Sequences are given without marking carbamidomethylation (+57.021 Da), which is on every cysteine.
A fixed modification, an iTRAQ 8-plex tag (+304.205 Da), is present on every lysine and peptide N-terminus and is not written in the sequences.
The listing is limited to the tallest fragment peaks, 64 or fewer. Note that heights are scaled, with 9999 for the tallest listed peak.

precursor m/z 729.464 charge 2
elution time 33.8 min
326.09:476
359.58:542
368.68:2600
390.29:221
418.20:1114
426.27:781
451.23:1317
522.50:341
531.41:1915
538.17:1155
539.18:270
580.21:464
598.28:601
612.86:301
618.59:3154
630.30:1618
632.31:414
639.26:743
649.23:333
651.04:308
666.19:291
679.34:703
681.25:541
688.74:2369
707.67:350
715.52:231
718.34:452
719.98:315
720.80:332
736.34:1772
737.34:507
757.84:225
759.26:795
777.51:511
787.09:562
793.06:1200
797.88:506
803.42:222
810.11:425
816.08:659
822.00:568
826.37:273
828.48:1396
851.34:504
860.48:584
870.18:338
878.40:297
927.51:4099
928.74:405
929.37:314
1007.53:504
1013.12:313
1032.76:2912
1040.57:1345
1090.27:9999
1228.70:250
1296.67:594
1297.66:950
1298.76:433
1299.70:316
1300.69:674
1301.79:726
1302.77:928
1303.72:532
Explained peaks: 390.29 = a1; 418.20 = b1; 451.23 = y1; 531.41 = b2; 580.21 = y2; 630.30 = b3; 681.25 = y3; 777.51 = b4; 828.48 = y4; 860.48 = b5-H2O; 878.40 = b5; 927.51 = y5; 1007.53 = b6; 1040.57 = y6
Proposed sequence: LLVFTEK (almost certain, 99%)
Mods: only the fixed ones
Formula: C55[13C]14H116N14[15N]2O17
Calculated monoisotopic mass: 1456.9115 Da
Bonds covered: 6 of 6
Protein's organism: Saccharomyces cerevisiae
Order not shown by the fragments: none

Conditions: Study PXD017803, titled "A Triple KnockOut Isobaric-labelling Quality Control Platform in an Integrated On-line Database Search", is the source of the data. The sample was prepared from Saccharomyces cerevisiae. The digestion used trypsin. Method used for fragmentation: CID. Expect fragment mass errors of up to 0.5 m/z.